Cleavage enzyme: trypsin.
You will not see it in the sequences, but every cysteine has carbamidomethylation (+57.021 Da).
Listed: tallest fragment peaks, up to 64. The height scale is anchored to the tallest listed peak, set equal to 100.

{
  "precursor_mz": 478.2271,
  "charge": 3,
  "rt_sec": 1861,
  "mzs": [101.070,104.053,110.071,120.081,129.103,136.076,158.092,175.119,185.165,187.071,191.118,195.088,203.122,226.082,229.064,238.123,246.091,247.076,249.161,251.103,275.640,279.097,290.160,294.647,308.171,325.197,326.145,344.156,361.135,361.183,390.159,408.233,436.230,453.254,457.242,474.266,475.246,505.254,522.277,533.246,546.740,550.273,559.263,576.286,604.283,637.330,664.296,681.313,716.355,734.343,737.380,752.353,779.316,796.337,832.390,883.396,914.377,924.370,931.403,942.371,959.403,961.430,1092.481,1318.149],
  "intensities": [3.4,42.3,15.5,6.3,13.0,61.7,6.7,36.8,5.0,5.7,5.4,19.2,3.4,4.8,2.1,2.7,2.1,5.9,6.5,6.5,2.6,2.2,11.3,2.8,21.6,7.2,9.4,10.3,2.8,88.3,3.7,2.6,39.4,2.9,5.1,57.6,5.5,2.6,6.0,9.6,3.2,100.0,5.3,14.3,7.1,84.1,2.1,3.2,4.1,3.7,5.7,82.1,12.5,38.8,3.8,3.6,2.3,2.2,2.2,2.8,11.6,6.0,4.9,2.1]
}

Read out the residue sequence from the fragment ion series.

Precursor at m/z 478.2271 and 3+, hence neutral mass 1431.659 Da.

y series, C-terminal residue first, counted from water plus a proton (19.018):
y1 175.119: +156.101 = R
y 361.183: +186.064 = possibly W, or A + D, or E + G (order not shown)
y 474.266: +113.083 = L/I
y 637.330: +163.064 = Y
y 752.353: +115.023 = D
y 883.396: +131.043 = M
End of the y ladder to MH+: 549.27 = unidentified residues

The b series goes from the N-terminus, and its starting value is a proton (1.007):
b2 195.088: +194.081 = possibly G + H (order not shown)
b3 308.171: +113.083 = L/I
b4 436.230: +128.059 = Q
b5 550.273: +114.043 = N
b6 681.313: +131.040 = M
b7 796.337: +115.024 = D
b8 959.403: +163.066 = Y

From these steps alone: [194.081]LQNMDYL[186.064]R. Leu and Ile weigh the same, so both are written L.

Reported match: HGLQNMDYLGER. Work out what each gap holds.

HG weighs 194.080, for the gap of 194.081.
GE weighs 186.064, for the gap of 186.064.
Its calculated mass is 1431.656 Da, and the precursor gives 1431.659.

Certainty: 0.99
Assignments: 101.07 [imm. Q] | 104.05 [imm. M] | 110.07 [imm. H] | 136.08 [imm. Y] | 158.09 [y1-NH3] | 175.12 [y1] | 187.07 [internal-GE] | 195.09 [b2] | 246.09 [internal-NM] | 247.08 [internal-MD] | 251.10 [internal-DY-CO] | 275.64 [b5++] | 279.10 [internal-DY] | 290.16 [b3-H2O] | 308.17 [b3] | 344.16 [y3-NH3] | 361.18 [y3] | 390.16 [b7-NH3++] | 408.23 [a4] | 436.23 [b4] | 457.24 [y4-NH3] | 474.27 [y4] | 522.28 [a5] | 533.25 [b5-NH3] | 550.27 [b5] | 637.33 [y5] | 681.31 [b6] | 734.34 [y6-H2O] | 752.35 [y6] | 779.32 [b7-NH3] | 796.34 [b7] | 883.40 [y7] | 931.40 [a8] | 942.37 [b8-NH3] | 959.40 [b8]